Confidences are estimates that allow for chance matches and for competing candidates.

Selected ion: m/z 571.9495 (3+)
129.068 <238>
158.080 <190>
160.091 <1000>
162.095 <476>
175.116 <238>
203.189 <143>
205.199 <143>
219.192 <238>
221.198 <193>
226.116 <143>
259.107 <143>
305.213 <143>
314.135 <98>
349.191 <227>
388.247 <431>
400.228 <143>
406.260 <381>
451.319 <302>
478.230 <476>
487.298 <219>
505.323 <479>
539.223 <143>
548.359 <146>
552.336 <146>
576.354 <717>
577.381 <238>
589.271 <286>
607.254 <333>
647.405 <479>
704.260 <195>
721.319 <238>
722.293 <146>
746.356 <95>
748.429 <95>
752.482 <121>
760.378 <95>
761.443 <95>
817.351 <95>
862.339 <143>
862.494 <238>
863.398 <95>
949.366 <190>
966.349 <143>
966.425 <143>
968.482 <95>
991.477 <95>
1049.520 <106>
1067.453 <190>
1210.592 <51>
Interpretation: [iTRAQ8plex]-TVAATNMNEESSR (very high, 99%)
PTMs: an iTRAQ 8-plex tag on the N-terminus
Mass error: -2.3 ppm
Intensity explained: 27%
Matched peaks:
y1	175.116
y4	478.230
y6	721.319
y9	1067.453
b1	406.260
b2	505.323
b4	647.405
b6	862.494
y8-NH3	949.366
whole tag	305.213

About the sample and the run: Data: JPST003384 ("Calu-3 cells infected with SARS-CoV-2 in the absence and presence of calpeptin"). Sample from Homo sapiens. Experimental condition: strain: Calu-3; material: cells. Proteins were cut into peptides with trypsin. Spectra from TripleTOF 5600.